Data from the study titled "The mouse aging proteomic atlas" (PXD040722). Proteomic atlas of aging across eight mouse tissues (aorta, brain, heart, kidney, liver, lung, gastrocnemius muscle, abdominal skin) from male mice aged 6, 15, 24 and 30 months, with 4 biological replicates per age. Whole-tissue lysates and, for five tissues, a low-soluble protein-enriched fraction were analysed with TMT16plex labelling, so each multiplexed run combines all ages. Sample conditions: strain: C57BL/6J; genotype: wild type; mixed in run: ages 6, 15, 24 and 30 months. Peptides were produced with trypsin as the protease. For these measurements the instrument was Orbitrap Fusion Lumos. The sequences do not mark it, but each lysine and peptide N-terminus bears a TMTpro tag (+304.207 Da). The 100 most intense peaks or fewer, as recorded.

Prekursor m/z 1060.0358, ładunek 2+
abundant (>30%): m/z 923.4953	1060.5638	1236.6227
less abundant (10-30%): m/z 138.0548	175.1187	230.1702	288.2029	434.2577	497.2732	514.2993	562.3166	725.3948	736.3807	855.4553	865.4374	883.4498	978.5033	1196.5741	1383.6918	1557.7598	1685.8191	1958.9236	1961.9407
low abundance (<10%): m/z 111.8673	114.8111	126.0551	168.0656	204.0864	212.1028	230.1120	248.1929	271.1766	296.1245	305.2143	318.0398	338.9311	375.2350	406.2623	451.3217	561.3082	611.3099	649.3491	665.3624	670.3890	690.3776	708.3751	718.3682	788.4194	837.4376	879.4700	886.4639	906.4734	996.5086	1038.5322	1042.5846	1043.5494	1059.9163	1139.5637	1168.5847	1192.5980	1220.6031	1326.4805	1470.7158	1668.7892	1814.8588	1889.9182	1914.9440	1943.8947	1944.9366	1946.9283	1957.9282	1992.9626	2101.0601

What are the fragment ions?
175.1187 → y1
212.1028 → int(PN)
271.1766 → y2-NH3
288.2029 → y2
305.2143 → whole tag
406.2623 → a1
434.2577 → b1
497.2732 → y4-NH3
514.2993 → y4
562.3166 → b2
611.3099 → y5-NH3
649.3491 → b3
708.3751 → y6-NH3
718.3682 → b4-H2O
725.3948 → y6
736.3807 → b4
855.4553 → a5
865.4374 → b5-H2O
883.4498 → b5
906.4734 → y8-NH3
923.4953 → y8
1139.5637 → y10
1168.5847 → a8
1196.5741 → b8
1236.6227 → y11
1383.6918 → y12
1470.7158 → y13
1557.7598 → y14
1668.7892 → y15-NH3
1685.8191 → y15
1944.9366 → b15

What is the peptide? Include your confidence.
- EQSSFPSEPTPNPELR, 99%